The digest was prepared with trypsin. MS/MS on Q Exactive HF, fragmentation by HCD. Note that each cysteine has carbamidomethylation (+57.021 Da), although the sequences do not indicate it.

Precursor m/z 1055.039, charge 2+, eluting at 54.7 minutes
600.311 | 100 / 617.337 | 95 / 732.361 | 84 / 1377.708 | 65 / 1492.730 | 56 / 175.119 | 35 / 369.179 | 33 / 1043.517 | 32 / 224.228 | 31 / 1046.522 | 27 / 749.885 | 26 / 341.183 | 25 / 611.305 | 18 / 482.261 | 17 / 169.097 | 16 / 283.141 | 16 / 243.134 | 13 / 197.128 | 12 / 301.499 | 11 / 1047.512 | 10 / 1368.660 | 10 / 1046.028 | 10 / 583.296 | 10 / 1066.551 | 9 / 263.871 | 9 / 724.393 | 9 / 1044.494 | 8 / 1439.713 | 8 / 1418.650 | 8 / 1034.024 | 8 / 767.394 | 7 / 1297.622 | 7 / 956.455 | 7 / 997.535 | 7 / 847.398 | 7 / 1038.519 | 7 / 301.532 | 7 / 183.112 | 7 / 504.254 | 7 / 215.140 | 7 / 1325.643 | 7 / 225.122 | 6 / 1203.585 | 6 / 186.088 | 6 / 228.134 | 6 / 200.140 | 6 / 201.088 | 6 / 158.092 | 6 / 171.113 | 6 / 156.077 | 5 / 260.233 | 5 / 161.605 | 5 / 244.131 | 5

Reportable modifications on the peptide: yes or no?
Yes. Reportable: cyclisation to pyroglutamate on the N-terminus.

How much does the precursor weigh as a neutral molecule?
2108.063 Da, found by subtracting 1.00728 from the m/z and multiplying the difference by 2.

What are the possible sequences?
(-17.03)-QTGVLELADRPVDDLSGGQR (0.99)

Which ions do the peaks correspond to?
600.311 y11(2+); 617.337 y6; 732.361 y7; 1377.708 b13; 1492.730 b14; 175.119 y1; 369.179 b4; 1043.517 y10; 1046.522 precursor-17(2+); 749.885 y14(2+); 341.183 a4; 611.305 b6; 482.261 b5; 243.134 LE internal; 197.128 PV internal; 1368.660 y13-17; 1046.028 precursor-18(2+); 1066.551 b10; 724.393 b7; 1297.622 y12-17; 847.398 y8; 504.254 y5; 215.140 LE-28 internal; 225.122 LE-18 internal; 186.088 GQ internal; 158.092 y1-17